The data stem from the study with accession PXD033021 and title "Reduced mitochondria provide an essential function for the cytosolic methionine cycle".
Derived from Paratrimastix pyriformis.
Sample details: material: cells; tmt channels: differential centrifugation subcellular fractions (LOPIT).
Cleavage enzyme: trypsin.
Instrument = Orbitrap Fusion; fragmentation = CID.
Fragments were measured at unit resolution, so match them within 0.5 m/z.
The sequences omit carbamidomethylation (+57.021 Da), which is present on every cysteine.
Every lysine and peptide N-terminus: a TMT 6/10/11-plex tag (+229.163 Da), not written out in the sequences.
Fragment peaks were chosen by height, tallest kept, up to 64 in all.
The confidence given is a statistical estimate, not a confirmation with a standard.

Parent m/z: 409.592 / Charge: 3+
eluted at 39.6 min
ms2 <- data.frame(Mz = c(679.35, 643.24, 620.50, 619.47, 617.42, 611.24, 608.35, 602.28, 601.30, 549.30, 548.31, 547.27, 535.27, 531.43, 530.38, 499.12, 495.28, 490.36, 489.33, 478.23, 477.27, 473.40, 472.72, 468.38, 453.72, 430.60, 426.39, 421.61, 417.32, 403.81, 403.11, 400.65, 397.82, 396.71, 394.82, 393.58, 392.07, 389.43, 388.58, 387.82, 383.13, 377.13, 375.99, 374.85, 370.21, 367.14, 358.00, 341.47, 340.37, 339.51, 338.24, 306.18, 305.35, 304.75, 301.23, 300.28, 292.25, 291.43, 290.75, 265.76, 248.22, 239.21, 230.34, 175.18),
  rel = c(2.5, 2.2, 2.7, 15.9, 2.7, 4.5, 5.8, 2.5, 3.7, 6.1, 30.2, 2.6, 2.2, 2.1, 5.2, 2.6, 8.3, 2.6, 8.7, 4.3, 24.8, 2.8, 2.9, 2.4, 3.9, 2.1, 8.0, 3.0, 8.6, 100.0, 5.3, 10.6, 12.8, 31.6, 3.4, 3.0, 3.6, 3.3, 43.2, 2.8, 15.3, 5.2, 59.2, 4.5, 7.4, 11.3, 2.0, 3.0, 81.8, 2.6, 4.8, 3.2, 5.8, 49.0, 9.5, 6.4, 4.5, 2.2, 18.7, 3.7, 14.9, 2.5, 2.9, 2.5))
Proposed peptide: HQLAATK
Match confidence: firm
Molecular formula: C49[13C]8H97N13[15N]2O14
Share of listed intensity explained: 60%
Neutral mass: 1225.754 Da
Order taken from the database: T6-K7
Peaks accounted for: 477.27 -> y2, 548.31 -> y3, 619.47 -> y4, 367.14 -> b1, 495.28 -> b2, 248.22 -> b2 2+, 608.35 -> b3, 304.75 -> b3 2+, 679.35 -> b4, 340.37 -> b4 2+, 375.99 -> b5 2+, 301.23 -> y4-H2O 2+, 417.32 -> b6-H2O 2+, 403.81 -> p-H2O 3+, 549.30 -> y3 isotope, 620.50 -> y4 isotope